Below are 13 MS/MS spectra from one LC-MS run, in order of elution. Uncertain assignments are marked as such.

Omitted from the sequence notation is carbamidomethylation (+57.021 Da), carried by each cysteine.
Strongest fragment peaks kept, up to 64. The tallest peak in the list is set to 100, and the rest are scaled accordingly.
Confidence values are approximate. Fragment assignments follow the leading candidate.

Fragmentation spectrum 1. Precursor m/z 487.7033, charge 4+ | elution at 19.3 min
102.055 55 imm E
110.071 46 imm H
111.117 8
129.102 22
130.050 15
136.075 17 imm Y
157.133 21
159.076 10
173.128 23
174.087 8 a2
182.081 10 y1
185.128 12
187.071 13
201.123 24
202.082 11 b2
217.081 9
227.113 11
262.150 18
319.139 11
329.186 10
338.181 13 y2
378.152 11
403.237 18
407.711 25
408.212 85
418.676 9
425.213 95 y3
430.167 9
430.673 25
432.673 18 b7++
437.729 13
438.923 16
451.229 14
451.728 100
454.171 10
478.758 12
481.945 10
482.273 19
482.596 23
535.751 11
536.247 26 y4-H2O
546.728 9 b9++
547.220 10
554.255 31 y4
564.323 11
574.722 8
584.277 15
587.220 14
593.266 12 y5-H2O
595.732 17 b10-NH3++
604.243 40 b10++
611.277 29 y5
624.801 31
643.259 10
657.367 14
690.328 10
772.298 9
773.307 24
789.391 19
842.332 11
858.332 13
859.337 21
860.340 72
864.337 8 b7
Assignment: NSVHCEHVEDEGESRY via the M+1 peak
Assignment confidence: 99%

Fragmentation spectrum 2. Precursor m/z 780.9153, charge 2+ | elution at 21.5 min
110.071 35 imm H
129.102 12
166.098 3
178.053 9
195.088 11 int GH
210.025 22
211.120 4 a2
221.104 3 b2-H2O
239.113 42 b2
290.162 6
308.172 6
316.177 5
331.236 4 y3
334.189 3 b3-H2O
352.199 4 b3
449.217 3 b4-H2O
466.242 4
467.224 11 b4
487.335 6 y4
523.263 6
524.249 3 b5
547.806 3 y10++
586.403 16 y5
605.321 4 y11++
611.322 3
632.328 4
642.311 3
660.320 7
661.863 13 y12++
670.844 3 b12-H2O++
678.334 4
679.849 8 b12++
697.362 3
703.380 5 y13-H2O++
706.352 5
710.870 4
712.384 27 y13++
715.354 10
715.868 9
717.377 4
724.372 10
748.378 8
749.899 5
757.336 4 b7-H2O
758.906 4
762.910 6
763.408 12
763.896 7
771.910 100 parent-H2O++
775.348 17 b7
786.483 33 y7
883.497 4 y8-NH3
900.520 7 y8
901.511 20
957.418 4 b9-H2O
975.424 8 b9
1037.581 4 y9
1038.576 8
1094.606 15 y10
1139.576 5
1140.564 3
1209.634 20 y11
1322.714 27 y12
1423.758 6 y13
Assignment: HTIN[+0.9840]GHNAEVRKAL
Assignment confidence: 70%
Alternative assignments: HTINGHN[+0.9840]AEVRKAL (confidence 25%)
The doubt is over which residue is modified.

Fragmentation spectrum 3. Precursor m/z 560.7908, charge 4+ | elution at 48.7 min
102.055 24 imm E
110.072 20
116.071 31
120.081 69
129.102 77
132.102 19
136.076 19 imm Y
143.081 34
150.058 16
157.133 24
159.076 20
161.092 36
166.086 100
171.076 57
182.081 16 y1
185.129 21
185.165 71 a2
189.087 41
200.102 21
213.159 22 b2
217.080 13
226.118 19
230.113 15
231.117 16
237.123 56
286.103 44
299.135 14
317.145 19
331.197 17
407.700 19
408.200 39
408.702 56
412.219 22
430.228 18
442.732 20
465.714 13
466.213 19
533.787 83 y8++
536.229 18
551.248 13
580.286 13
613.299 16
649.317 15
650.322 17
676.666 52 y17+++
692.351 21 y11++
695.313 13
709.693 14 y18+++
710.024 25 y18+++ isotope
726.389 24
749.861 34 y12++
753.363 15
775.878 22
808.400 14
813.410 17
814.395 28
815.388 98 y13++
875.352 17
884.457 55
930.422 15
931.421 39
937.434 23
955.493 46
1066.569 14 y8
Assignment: IVGVNKMDSTEPPYSQKR[+28.0313]Y
Assignment confidence: 35%
Alternative assignments: IVGVNKMDSTEPPYSQK[+28.0313]RY (confidence 5%)
The doubt is over which residue is modified.

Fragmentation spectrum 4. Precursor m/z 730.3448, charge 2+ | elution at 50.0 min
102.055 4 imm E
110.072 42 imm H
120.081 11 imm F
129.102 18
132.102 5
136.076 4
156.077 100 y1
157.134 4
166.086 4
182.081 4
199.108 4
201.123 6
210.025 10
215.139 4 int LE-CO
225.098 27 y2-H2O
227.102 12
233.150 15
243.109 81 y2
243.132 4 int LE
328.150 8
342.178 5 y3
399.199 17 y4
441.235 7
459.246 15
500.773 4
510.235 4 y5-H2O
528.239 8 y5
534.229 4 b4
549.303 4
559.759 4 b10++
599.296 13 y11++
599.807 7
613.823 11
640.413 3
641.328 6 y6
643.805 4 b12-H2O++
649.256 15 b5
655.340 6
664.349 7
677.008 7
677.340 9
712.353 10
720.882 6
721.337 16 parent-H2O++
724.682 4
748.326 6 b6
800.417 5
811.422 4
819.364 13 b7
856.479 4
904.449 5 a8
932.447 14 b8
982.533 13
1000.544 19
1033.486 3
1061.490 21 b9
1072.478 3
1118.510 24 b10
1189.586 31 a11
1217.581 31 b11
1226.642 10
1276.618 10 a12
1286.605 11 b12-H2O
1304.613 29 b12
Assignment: FDRDDVALEGVSH
Assignment confidence: 99%

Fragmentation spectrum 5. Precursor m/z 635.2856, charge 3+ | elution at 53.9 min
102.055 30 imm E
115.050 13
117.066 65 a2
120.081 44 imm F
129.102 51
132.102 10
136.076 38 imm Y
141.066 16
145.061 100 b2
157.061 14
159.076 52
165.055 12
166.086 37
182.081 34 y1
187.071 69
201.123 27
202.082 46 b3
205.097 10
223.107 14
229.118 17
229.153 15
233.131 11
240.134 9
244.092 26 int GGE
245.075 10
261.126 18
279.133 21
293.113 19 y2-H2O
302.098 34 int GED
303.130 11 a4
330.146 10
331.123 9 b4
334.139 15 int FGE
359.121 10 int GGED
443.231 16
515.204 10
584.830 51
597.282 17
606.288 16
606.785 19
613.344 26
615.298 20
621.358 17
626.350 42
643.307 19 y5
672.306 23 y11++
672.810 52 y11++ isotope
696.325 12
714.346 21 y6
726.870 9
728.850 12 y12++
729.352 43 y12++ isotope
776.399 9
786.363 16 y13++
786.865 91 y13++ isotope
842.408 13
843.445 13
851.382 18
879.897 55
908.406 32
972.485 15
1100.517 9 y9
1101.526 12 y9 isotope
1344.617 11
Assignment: SGGEDLDQEEKAKFGEY via the M+2 peak
Assignment confidence: 99%

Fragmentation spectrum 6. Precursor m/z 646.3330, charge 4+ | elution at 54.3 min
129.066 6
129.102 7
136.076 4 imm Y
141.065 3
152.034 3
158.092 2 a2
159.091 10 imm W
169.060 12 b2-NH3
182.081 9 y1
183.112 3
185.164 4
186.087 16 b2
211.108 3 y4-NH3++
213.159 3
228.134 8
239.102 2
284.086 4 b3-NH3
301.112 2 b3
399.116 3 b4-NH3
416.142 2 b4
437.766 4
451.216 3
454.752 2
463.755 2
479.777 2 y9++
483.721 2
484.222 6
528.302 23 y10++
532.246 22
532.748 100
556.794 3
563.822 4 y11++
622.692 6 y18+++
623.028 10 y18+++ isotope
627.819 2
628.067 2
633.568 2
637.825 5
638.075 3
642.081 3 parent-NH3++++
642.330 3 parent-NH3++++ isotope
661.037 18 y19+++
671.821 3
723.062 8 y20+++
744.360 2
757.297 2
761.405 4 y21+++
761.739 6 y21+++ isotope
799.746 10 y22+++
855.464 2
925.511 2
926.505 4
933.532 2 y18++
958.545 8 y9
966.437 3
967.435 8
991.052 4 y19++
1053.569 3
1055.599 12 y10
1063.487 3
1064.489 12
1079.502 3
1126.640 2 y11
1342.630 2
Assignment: GQDDWN[+0.9840]GTRPSLKAPPARPVKGAY
Assignment confidence: 85%

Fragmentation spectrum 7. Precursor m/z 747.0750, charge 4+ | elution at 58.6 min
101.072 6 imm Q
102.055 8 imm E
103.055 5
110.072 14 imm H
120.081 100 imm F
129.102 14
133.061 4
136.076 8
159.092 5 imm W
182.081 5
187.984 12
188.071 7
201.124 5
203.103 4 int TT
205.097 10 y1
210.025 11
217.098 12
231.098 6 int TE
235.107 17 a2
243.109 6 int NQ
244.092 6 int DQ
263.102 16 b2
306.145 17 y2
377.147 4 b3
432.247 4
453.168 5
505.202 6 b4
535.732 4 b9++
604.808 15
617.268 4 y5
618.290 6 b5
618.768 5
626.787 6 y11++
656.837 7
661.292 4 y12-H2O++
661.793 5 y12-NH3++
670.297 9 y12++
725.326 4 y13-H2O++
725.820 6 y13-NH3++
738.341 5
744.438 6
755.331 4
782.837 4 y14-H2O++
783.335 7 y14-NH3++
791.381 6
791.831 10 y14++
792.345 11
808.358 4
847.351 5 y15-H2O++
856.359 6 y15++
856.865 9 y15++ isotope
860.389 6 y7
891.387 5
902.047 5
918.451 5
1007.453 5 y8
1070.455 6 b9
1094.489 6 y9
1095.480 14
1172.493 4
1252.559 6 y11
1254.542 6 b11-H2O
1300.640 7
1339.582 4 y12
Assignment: FDNQIHEADTTEDQSGTSFDKSSHTW via the M+2 peak
Assignment confidence: 99%

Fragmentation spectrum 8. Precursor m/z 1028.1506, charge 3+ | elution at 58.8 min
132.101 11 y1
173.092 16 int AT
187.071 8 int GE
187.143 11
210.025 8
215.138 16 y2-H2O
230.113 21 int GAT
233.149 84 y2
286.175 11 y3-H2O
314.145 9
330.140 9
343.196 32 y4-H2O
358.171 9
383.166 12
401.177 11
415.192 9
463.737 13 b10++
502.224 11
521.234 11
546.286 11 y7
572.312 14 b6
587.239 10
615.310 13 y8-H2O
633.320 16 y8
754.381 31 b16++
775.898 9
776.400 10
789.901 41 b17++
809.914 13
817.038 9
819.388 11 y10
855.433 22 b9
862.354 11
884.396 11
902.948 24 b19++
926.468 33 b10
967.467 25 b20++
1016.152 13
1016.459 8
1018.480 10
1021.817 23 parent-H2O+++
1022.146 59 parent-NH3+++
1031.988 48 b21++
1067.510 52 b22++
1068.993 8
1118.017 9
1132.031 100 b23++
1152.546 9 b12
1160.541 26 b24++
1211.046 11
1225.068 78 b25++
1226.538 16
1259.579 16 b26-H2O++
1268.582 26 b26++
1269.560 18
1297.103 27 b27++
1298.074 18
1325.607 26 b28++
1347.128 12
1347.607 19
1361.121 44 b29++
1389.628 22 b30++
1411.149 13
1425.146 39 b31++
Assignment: GRGLTSPGEAPEAGARAPEEEAEGESGGAGATL via the M+1 peak
Assignment confidence: 99%

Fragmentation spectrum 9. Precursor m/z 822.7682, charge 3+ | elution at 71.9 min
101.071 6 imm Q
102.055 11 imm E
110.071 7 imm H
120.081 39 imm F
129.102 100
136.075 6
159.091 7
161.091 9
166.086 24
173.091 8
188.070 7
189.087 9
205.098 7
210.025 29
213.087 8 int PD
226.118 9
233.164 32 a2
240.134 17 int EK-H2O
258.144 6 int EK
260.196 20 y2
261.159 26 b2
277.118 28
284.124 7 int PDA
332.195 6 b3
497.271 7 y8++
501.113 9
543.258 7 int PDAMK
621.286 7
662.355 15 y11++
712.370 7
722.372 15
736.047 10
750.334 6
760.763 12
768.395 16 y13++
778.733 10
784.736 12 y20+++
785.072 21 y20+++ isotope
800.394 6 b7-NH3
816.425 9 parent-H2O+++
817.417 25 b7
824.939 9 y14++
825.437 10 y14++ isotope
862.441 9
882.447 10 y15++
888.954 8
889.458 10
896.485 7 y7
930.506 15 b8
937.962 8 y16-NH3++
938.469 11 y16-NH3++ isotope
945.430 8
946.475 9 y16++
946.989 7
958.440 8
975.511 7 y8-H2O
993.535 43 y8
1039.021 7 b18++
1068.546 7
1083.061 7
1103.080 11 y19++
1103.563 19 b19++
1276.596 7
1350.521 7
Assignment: IFANKQDLPDAMKPHEIQEKL via the M+1 peak
Assignment confidence: 99%

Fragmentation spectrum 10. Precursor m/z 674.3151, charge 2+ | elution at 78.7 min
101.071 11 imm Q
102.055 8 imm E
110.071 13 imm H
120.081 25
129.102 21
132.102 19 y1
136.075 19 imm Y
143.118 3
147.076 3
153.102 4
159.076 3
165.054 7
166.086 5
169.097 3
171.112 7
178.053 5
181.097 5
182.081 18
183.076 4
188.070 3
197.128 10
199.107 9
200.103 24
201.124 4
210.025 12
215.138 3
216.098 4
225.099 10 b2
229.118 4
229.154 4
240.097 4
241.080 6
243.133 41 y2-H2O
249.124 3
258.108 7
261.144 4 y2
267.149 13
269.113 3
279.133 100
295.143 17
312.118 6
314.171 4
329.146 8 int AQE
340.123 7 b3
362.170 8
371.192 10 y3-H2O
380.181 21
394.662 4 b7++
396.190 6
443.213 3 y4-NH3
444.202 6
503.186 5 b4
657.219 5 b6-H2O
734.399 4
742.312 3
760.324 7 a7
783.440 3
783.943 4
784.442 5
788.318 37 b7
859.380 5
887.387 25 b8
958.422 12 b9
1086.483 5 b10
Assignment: SHDYGDIVAQEL via the M+1 peak
Assignment confidence: 99%

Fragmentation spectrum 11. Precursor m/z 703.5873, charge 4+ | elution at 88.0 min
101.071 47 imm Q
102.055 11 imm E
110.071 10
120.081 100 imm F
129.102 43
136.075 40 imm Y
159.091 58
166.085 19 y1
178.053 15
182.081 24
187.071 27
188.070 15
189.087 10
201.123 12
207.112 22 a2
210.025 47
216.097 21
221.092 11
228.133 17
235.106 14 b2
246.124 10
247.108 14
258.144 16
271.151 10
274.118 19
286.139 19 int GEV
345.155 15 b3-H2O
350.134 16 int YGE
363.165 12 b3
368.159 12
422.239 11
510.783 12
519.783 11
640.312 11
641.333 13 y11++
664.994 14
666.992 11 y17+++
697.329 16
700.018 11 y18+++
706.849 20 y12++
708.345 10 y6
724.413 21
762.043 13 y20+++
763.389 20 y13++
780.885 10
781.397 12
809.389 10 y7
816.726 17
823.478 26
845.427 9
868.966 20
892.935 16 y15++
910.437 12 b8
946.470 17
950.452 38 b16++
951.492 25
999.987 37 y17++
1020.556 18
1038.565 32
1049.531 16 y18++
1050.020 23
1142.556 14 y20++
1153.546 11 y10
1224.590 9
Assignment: FSQYGEVVDCVIMKDKTTNQSRGF via the M+2 peak
Assignment confidence: 99%

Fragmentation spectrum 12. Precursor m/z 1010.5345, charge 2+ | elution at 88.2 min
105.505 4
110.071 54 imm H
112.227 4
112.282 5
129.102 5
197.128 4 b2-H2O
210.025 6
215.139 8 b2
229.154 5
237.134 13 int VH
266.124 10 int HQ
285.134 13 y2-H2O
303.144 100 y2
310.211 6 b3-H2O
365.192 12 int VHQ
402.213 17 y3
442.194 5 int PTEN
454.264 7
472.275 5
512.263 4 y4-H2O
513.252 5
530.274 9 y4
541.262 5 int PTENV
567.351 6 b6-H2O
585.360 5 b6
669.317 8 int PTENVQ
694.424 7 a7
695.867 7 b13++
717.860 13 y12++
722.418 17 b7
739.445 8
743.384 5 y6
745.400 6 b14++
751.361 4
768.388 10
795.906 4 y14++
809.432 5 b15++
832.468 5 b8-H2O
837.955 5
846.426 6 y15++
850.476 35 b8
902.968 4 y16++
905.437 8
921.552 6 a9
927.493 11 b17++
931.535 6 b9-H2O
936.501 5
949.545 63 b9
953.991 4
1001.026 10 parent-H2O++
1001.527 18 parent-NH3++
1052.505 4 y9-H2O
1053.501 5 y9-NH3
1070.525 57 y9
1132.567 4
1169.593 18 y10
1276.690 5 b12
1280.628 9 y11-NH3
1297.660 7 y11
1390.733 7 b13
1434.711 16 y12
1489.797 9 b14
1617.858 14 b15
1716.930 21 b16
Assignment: ITLTGVHQVPTENVQVHF via the M+1 peak
Assignment confidence: 99%

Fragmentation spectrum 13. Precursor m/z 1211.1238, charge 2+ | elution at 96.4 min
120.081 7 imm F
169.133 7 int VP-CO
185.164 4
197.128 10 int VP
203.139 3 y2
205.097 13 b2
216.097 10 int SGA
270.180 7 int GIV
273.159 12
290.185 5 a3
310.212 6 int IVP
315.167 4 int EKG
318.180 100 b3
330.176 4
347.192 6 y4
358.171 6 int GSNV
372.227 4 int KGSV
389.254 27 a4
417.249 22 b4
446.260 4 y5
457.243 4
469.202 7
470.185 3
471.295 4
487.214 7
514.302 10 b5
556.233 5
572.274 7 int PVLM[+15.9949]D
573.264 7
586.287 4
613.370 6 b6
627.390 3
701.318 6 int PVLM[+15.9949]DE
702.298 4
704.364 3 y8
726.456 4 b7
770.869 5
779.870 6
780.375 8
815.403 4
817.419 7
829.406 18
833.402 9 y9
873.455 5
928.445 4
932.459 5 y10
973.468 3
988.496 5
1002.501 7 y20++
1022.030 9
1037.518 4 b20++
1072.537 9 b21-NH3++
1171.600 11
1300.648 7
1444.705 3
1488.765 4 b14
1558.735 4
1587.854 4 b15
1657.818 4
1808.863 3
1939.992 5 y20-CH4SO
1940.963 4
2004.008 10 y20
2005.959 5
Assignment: FGIVPVLM[+15.9949]DEKGSVVEGSNVSGAL via the M+1 peak
Assignment confidence: 99%

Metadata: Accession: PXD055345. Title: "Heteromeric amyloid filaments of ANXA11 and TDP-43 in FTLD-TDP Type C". Organism(s): Homo sapiens. Proteolytic enzyme: chymotrypsin. Acquisition details: instrument Q Exactive Plus, fragmentation HCD.